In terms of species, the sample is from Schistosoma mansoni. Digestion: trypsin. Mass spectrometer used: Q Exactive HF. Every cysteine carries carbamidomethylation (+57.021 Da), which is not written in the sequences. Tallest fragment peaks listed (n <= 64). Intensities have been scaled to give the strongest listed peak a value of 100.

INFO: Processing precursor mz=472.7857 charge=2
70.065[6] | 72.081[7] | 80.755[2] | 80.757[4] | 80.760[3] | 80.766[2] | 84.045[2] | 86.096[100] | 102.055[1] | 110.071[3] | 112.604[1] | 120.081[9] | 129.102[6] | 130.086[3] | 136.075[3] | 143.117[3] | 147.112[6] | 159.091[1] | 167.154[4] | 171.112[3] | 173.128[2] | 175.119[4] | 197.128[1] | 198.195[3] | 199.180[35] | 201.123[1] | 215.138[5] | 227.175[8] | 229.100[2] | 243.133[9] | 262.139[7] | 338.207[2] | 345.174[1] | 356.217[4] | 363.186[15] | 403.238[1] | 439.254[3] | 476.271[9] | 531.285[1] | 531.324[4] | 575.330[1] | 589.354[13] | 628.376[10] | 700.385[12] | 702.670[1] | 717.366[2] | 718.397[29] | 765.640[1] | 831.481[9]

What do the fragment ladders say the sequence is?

The precursor m/z of 472.7857 at charge 2+ translates to a neutral mass of 943.557 Da.

In the y series, reading runs from the C-terminus and begins at water plus a proton (19.018):
y1 147.112: +128.094 = K
y2 262.139: +115.027 = D
y3 363.186: +101.047 = T
y4 476.271: +113.085 = L/I
y5 589.354: +113.083 = L/I
y6 718.397: +129.043 = E
y7 831.481: +113.084 = L/I
Delta (MH+ - last y): 113.08 = L/I

Reading the b ions from the N-terminus, with a proton (1.007) as the start:
b2 227.175: +226.168 = perhaps L/I + L/I
b3 356.217: +129.042 = E

Sequence matched: LLELLTDK (theoretical mass 943.559 Da). Note that the steps do not separate L from I.

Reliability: 99%
Explained peaks: 86.096 imm. L/I; 199.180 a(2); 718.397 y(6); 363.186 y(3); 589.354 y(5); 700.385 y(6)-H2O; 243.133 internal LE; 831.481 y(7); 476.271 y(4); 227.175 b(2); 262.139 y(2); 147.112 y(1); 129.102 y(1)-H2O; 215.138 internal LT; 356.217 b(3); 130.086 y(1)-NH3; 84.045 imm. E-H2O; 338.207 b(3)-H2O; 197.128 internal LT-H2O; 345.174 y(3)-H2O; 102.055 imm. E